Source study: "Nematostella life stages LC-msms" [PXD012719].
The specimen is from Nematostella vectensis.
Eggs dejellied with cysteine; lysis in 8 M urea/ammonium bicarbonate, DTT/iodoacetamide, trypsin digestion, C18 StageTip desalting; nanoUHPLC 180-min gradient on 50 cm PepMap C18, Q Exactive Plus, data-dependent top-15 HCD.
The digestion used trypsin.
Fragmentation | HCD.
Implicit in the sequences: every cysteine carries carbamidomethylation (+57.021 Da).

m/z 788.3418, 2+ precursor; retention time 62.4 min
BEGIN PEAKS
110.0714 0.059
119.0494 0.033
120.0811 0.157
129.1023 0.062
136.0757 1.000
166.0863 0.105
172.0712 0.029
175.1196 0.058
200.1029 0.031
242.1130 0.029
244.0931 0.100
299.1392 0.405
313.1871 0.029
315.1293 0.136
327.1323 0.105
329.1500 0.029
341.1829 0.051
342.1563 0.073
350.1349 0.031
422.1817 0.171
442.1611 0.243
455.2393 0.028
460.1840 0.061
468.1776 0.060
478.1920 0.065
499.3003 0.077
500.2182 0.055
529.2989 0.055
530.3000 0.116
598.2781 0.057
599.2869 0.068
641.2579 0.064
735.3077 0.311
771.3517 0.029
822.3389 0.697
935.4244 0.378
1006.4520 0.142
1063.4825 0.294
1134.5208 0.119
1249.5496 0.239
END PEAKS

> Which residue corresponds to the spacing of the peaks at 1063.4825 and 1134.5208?
Observed 71.0383, residue mass 71.0371, matched to alanine (A).

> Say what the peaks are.
| m/z | ion |
|---|---|
| 175.1196 | y1 |
| 422.1817 | y3 |
| 735.3077 | y6 |
| 822.3389 | y7 |
| 935.4244 | y8 |
| 1006.4520 | y9 |
| 1063.4825 | y10 |
| 1134.5208 | y11 |
| 1249.5496 | y12 |
| 327.1323 | b2 |
| 442.1611 | b3 |
| 641.2579 | b6 |
| 299.1392 | a2 |
| 200.1029 | int. AGA |
| 244.0931 | int. DAG |
| 313.1871 | int. AGAI |
| 315.1293 | int. DAGA |
| 350.1349 | int. YDA |
| 136.0757 | immonium Y |

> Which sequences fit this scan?
* YYDAGAISPTDCSR | 0.99

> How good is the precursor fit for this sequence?
Taking 788.3408 as the calculated m/z, the error equals +1.2 ppm.

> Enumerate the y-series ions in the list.
y1, y3, y6, y7, y8, y9, y10, y11 and y12.